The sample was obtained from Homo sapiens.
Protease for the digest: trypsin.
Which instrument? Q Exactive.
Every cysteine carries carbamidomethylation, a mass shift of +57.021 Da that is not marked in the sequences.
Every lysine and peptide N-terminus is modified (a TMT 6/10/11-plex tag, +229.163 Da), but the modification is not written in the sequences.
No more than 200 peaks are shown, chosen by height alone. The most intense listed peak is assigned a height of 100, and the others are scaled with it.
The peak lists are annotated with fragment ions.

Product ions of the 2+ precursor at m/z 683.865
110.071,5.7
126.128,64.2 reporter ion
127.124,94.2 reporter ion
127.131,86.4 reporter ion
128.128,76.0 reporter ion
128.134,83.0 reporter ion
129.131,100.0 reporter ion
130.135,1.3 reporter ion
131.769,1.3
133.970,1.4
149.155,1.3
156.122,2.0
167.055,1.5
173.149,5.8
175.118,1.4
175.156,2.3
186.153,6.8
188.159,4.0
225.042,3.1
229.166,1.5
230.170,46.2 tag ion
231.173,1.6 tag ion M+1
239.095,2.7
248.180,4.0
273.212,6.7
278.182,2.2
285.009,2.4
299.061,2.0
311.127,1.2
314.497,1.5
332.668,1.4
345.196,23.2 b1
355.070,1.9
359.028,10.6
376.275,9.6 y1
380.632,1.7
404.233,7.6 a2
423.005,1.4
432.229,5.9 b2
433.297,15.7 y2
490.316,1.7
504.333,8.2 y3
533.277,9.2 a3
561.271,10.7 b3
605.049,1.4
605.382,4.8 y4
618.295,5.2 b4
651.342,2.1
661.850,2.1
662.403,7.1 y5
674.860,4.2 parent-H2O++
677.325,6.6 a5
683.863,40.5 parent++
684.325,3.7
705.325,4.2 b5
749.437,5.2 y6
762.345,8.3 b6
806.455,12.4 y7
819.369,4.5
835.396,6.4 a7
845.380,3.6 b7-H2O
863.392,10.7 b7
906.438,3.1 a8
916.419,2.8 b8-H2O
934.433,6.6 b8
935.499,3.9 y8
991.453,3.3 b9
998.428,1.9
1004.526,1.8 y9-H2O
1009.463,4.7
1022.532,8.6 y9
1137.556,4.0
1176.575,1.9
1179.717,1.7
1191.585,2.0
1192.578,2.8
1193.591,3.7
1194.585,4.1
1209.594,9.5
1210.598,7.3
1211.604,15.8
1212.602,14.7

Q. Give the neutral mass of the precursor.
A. Evaluating 2 × (m/z − 1.00728) gives 1365.715 Da.

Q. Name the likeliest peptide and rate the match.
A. DSEGSGTAGK, probability 0.99

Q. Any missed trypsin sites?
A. No, none.

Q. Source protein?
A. Intersectin-1 (ITSN1, Q15811), residues 1059 to 1068.

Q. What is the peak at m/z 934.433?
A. At m/z 934.433 the ion is b8, which denotes the first 8 residues (DSEGSGTA), charge 1+.